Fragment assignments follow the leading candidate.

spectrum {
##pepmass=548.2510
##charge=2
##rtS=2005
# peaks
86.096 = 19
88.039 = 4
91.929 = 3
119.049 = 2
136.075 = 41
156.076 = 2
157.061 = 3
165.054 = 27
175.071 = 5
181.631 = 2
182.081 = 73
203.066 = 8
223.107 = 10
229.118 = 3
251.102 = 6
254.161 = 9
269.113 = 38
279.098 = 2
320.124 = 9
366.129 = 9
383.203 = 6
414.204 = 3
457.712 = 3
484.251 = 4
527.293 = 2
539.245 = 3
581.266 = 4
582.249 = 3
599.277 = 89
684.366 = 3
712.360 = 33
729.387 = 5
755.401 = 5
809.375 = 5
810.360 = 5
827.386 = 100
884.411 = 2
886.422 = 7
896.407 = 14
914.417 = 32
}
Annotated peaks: 86.096 -> Imm-L/I; 88.039 -> Imm-D; 136.075 -> Imm-Y; 175.071 -> DS-CO internal; 182.081 -> y1+; 203.066 -> DS internal; 229.118 -> DI internal; 251.102 -> y2-H2O+; 254.161 -> b2+; 269.113 -> y2+; 366.129 -> y3-H2O+; 383.203 -> b3+; 457.712 -> b8++; 484.251 -> b4+; 539.245 -> precursor-H2O++; 581.266 -> b5-H2O+; 582.249 -> b5-NH3+; 599.277 -> b5+; 684.366 -> a6+; 712.360 -> b6+; 809.375 -> b7-H2O+; 810.360 -> b7-NH3+; 827.386 -> b7+; 886.422 -> a8+; 896.407 -> b8-H2O+; 914.417 -> b8+
Possible sequences:
  RPETDIDSY (99%)
PTMs: none; Mass error: -0.5 ppm; Share of listed intensity explained: 87%; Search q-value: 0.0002; Observed mass: 1094.487 Da

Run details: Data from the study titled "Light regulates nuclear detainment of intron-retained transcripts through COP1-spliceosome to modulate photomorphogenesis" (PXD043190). Material from Arabidopsis thaliana was analysed. Experimental condition: genotype: DCS3 overexpression (HA tag); treatment: immunoprecipitation bait DCS3 (HA tag). Peptides were produced with trypsin as the protease. Instrument used: Orbitrap Fusion. Fragmentation used: HCD.